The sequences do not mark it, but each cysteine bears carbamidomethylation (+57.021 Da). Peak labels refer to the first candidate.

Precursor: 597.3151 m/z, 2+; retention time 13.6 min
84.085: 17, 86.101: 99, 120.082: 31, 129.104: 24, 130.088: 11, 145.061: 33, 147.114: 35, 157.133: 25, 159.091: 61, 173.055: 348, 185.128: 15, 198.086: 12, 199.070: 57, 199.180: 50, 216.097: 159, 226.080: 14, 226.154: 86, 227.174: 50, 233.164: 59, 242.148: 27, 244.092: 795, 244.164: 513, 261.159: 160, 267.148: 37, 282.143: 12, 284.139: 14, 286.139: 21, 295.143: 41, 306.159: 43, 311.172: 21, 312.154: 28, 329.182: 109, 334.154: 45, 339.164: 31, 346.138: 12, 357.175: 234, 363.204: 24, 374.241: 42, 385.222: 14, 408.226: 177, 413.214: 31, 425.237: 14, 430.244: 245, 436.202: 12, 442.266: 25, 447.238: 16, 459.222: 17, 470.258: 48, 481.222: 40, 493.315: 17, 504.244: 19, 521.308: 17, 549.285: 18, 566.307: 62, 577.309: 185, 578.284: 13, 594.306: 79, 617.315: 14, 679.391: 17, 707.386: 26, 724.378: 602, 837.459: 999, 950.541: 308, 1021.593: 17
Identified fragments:
immonium F 120.082
y1-NH3 130.088
a2 145.061
y1 147.114
internal-AI-CO 157.133
immonium W 159.091
b2 173.055
internal-AI 185.128
internal-IL-CO 199.180
a3 216.097
b3-H2O 226.080
y2-H2O 226.154
internal-IL 227.174
internal-LF-CO 233.164
internal-GAI 242.148
b3 244.092
y2 244.164
internal-LF 261.159
internal-FF-CO 267.148
internal-WP 284.139
internal-FF 295.143
internal-FW-CO 306.159
a4 329.182
internal-FW 334.154
b4-H2O 339.164
b4 357.175
internal-ILF 374.241
internal-LFF 408.226
y3-NH3 413.214
y3 430.244
a5 442.266
b5 470.258
internal-FFW 481.222
internal-ILFF 521.308
y4 577.309
internal-LFFW 594.306
y5 724.378
y6 837.459
y7 950.541
y8 1021.593
Matches:
#1 N(deam)GAILFFWPK (prob. 99%)
Modifications: deamidation on N1
Explained intensity: 91%
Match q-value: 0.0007
Protein match: Alkyl hydroperoxide reductase C (ahpC, P21762)
Location: 34-43
Species: Helicobacter pylori
Order not shown by the fragments: N1-G2

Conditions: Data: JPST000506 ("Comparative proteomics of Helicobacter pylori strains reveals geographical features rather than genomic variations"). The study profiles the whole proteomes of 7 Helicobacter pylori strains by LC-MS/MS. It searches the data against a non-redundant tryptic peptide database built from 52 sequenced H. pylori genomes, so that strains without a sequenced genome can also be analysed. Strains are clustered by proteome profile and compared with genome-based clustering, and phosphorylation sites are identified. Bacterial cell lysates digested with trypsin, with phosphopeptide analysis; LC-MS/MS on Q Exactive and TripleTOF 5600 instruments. Recorded for this sample: organism: Helicobacter pylori. The proteins underwent trypsin digestion.